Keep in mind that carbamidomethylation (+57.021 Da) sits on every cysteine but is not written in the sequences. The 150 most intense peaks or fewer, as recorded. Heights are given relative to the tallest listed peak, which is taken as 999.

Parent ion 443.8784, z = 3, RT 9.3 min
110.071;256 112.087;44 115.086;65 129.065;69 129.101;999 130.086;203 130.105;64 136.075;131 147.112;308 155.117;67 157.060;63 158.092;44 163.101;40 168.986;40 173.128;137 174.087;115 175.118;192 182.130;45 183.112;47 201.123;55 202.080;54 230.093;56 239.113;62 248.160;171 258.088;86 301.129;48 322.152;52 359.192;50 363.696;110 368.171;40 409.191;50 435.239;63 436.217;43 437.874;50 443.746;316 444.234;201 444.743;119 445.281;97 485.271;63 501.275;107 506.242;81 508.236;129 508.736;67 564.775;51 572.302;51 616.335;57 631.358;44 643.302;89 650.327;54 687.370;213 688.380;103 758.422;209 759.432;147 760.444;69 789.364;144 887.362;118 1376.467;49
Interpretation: NSLKEDHEETK, 99%
Mods: none
Molecular formula: C54H88N16O23
Cleavages seen: 8 of 10
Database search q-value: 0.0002
Protein's organism: Homo sapiens
Measured neutral mass: 1328.613 Da
Order not shown by the fragments: N1-S2
Annotated peaks:
- 110.071: imm H
- 129.101: y(1)-H2O
- 130.086: y(1)-NH3
- 130.105: y(1)-H2O isotope
- 147.112: y(1)
- 174.087: a(2)
- 202.080: b(2)
- 248.160: y(2)
- 322.152: y(5)++
- 359.192: y(3)-H2O
- 437.874: prec-H2O+++
- 506.242: y(4)
- 508.236: y(8)++
- 508.736: y(8)++ isotope
- 564.775: y(9)++
- 572.302: b(5)
- 643.302: y(5)
- 887.362: y(7)

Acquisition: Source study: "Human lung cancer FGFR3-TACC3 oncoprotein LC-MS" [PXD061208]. Material from Homo sapiens was analysed. Experimental condition: strain: A549; material: cell lysate immunoprecipitate; extract: anti-FLAG immunoprecipitation. The peptides result from digestion with trypsin. Acquisition: HCD on Orbitrap Exploris 480.